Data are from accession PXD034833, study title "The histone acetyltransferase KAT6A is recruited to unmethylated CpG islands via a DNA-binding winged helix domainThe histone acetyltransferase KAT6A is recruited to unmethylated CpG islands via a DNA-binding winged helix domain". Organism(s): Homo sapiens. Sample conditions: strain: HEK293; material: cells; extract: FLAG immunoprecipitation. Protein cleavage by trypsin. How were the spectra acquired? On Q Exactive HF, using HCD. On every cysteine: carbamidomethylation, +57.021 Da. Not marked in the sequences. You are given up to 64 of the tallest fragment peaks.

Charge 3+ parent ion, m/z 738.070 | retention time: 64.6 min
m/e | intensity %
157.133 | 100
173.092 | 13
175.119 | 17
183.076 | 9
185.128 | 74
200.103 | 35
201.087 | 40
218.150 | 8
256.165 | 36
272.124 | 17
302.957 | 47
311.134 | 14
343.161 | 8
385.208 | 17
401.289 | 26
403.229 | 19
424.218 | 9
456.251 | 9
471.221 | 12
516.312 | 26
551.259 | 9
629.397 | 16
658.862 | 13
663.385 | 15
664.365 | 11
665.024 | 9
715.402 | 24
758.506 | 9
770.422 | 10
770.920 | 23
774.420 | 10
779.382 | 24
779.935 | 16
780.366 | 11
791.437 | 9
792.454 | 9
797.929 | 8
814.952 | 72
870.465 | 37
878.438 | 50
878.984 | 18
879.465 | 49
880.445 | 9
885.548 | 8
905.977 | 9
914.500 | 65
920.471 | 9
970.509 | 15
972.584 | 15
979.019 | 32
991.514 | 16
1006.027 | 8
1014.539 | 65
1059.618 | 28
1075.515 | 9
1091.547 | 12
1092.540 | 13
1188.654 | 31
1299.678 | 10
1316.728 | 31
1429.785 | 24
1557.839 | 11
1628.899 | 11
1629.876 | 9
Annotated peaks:
175.119	y1
401.289	y3
516.312	y4
629.397	y5
885.548	y7
972.584	y8
1059.618	y9
1188.654	y10
1316.728	y11
658.862	y11 2+
1429.785	y12
715.402	y12 2+
1628.899	y14
814.952	y14 2+
878.984	y15 2+
914.500	y16 2+
979.019	y17 2+
1014.539	y18 2+
185.128	b2
256.165	b3
385.208	b4
456.251	b5
1299.678	y11-NH3
770.422	y13-H2O 2+
770.920	y13-NH3 2+
870.465	y15-NH3 2+
905.977	y16-NH3 2+
970.509	y17-NH3 2+
1006.027	y18-NH3 2+
879.465	b9-NH3
157.133	a2
173.092	internal-AE-CO
183.076	internal-AE-H2O
200.103	internal-AQ
201.087	internal-AE
272.124	internal-AEA
Potential peptides:
1. ALAEAQAQLQESSQKLDLLR (confident, 99%)
Modifications: none
Molecular formula: C94H162N28O33
Monoisotopic mass: 2211.1859 Da
Bonds covered: 15 of 19
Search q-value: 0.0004
Protein's organism: Homo sapiens
Measured neutral mass: 2211.188 Da
Residues the ladder does not order: A1-L2, A7-Q8, Q14-K15
Another precursor seems to contribute: LGEHNIDVLEGNEQFINAAK [z=3] - y2 218.150, y4 403.229, b5 551.259, y6 663.385, y7 791.437, b8 878.438, y10 1091.547